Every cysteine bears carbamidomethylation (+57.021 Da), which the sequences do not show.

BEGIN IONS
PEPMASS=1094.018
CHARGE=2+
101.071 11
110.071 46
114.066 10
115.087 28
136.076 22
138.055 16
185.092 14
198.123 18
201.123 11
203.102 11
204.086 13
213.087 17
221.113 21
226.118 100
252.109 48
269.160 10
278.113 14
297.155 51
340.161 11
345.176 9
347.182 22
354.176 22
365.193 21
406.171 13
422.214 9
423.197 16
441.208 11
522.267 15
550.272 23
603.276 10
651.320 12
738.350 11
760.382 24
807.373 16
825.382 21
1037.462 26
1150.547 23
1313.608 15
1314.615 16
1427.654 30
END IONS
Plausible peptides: {"HNIGQTSSPDIYNPQAGSVTT": "99%"}
Elemental formula: C92H143N27O35
Intensity explained: 86%
Neutral mass: 2186.021 Da
Peptide ends: one end was not made by the enzyme
Residues the ladder does not order: H1-N2, P9-D10, P14-V19
Annotation: 221.113 = y2 | 760.382 = y8 | 252.109 = b2 | 365.193 = b3 | 422.214 = b4 | 550.272 = b5 | 651.320 = b6 | 738.350 = b7 | 825.382 = b8 | 1037.462 = b10 | 1150.547 = b11 | 1313.608 = b12 | 1427.654 = b13 | 203.102 = y2-18 | 347.182 = b3-18 | 807.373 = b8-18 | 185.092 = int. SP | 198.123 = int. PQ-28 | 201.123 = int. VT | 213.087 = int. PD | 226.118 = int. PQ | 278.113 = int. YN | 297.155 = int. PQA | 340.161 = int. NPQ | 345.176 = int. GSVT | 354.176 = int. PQAG | 441.208 = int. PQAGS | 603.276 = int. PDIYN | 101.071 = imm. Q | 110.071 = imm. H | 136.076 = imm. Y | 1314.615 = b12 M+1

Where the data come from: Digest: trypsin.